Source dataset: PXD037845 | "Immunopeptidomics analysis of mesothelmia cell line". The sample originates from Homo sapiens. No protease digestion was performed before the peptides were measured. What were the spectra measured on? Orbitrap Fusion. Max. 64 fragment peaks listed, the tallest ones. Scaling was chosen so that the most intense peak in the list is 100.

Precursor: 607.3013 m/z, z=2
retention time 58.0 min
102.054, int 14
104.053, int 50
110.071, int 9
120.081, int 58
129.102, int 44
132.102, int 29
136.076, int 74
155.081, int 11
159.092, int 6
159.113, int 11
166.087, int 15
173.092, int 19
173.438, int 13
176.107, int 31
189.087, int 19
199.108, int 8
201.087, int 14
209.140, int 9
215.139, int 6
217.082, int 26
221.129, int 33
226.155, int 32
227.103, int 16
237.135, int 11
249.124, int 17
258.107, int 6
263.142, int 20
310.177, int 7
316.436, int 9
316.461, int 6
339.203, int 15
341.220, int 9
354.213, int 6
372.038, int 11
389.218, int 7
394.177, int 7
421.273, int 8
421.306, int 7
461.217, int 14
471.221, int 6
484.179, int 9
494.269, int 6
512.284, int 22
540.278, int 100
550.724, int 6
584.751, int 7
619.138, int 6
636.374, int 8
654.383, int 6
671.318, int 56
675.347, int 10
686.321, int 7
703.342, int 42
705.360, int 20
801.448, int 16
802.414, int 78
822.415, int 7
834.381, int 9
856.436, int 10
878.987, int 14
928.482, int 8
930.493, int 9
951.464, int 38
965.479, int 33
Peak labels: 132.102 = y1, 263.142 = y2, 705.360 = y7, 802.414 = y8, 965.479 = y9, 249.124 = b2, 822.415 = b8, 951.464 = b9, 394.177 = b3-H2O, 221.129 = a2, 258.107 = internal-AGE, 354.213 = internal-PKGA, 389.218 = internal-YPK, 540.278 = internal-PKGAGE, 102.054 = immonium E, 104.053 = immonium M, 120.081 = immonium F, 136.076 = immonium Y
Peptide matches:
  FTYPKGAGEML (almost certain, 99%)
Monoisotopic mass: 1212.5849 Da | Error: +2.6 ppm | Matched intensity: 48% | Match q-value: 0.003 | Organism: Homo sapiens | Observed mass: 1212.588 Da